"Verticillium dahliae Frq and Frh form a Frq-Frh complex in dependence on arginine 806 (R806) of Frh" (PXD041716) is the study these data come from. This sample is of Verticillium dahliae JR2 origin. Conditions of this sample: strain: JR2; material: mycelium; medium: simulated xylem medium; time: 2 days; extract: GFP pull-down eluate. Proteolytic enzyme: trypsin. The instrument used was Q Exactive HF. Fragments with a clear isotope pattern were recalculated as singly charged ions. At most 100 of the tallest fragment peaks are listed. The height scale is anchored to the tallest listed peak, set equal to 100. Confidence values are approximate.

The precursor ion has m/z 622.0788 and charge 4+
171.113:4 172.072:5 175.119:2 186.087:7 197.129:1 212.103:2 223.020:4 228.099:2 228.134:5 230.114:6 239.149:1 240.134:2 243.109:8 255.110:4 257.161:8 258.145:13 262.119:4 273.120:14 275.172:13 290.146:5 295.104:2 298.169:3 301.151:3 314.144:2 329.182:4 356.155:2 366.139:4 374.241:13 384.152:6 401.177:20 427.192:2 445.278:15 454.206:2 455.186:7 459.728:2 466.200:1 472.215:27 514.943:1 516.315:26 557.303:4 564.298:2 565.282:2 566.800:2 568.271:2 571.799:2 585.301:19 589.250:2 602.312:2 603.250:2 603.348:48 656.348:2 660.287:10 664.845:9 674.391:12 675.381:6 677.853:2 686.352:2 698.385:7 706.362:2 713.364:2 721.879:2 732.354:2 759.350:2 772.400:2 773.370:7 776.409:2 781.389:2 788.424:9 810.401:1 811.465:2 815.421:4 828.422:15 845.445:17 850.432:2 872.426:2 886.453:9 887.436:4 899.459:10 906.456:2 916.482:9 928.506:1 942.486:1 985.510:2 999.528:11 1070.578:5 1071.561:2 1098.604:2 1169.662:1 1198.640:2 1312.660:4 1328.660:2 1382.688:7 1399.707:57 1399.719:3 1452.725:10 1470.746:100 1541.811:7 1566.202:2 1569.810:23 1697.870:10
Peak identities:
y2+ +QK	275.172
y3+ +V	374.241
y4+ +A	445.278
y5+ +A	516.315
y6+ +S	603.348
y7+ +A	674.391
y8+ +N	788.424
y9+ +G	845.445
y10+ +A	916.482
y24+++	776.409
b2+ +[Carbamidomethyl]-TN	273.120
b3+ +Q	401.177
b4+ +A	472.215
b5+ +I	585.301
b6+ +L	698.385
b7+ +I	811.465
b10++ +GHH	571.799
b12+ +GE	1328.660
b12++	664.845
b13+ +A	1399.707
b14+ +A	1470.746
b15+ +V	1569.810
b17+ +AG	1697.870
b18++ +N	906.456
b20++ +AS	985.510
y2-H2O+	257.161
y2-NH3+	258.145
y7-NH3++	329.182
y9-NH3+	828.422
y10-NH3+	899.459
y16-NH3++	732.354
y20-NH3++	942.486
b2-H2O+	255.110
b3-NH3+	384.152
b4-H2O+	454.206
b4-NH3+	455.186
b5-NH3+	568.271
b13-NH3+	1382.688
b14-H2O+	1452.725
a5+	557.303
a15+	1541.811
internal-IG	171.113
internal-GN	172.072
internal-NA	186.087
internal-ASA-H2O	212.103
internal-VQ	228.134
internal-ASA	230.114
internal-NQ	243.109
internal-ASAA	301.151
internal-NQA	314.144
Candidates, best first:
1) [Carbamidomethyl]-TNQAILIGHHGEAAVAGNASAAVQK, 75%